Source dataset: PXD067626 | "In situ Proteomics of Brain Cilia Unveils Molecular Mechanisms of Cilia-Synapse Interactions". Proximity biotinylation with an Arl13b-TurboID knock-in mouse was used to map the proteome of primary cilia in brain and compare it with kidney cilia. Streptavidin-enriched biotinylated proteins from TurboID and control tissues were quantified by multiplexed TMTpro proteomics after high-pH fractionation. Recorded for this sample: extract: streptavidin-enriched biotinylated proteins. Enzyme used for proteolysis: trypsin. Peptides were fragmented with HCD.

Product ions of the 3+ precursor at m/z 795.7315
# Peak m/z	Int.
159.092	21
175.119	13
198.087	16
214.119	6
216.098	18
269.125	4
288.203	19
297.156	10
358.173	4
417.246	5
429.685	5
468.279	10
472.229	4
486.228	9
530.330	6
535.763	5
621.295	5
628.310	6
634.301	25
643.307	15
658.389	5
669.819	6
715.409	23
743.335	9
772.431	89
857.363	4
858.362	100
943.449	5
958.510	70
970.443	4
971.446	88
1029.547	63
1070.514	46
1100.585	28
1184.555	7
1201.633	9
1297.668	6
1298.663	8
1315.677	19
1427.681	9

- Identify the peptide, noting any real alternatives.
  - [TMTpro]-YC[Carbamidomethyl]DDIVNTAAWGGQLELR | 0.99

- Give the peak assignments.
  175.119: y1; 288.203: y2; 417.246: y3; 530.330: y4; 658.389: y5; 715.409: y6; 772.431: y7; 958.510: y8; 1029.547: y9; 1100.585: y10; 1201.633: y11; 1315.677: y12; 468.279: b1; 628.310: b2; 743.335: b3; 858.362: b4; 971.446: b5; 1070.514: b6; 1184.555: b7; 1427.681: b10; 1297.668: y12-18; 943.449: a5; 198.087: internal NT-18; 214.119: internal VN; 216.098: internal NT; 358.173: internal NTAA; 159.092: immonium W; 1298.663: y12-18 M+1

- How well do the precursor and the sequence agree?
  The calculated m/z comes out at 795.7325, for an error of -1.2 ppm.

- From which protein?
  Deubiquitinase OTUD6B (Otud6b, Q8K2H2), residues 216 to 233.